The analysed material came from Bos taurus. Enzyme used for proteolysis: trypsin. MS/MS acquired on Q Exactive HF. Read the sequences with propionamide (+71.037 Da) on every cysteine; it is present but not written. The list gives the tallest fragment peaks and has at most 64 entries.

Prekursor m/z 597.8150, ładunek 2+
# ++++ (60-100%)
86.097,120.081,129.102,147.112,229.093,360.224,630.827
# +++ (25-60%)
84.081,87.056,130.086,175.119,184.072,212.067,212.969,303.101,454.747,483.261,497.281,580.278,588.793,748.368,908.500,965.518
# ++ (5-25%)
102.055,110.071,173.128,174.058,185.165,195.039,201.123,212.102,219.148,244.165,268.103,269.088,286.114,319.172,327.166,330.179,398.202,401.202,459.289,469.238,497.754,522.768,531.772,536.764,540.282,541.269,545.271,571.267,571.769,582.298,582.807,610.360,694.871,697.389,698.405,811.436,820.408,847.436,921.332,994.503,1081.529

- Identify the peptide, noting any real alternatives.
  ISFVDCSKPK - 0.99

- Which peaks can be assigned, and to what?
  84.081 is imm K-NH3, 86.097 is imm L/I, 120.081 is imm F, 129.102 is y1-H2O, 130.086 is y1-NH3, 147.112 is y1, 173.128 is a2, 201.123 is b2, 244.165 is y2, 330.179 is b3-H2O, 459.289 is y4, 497.754 is y8(2+), 541.269 is y9(2+), 748.368 is y6, 847.436 is y7, 994.503 is y8, 1081.529 is y9

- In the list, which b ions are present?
  b2.

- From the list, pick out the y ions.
  y1, y2, y4, y6, y7, y8 and y9.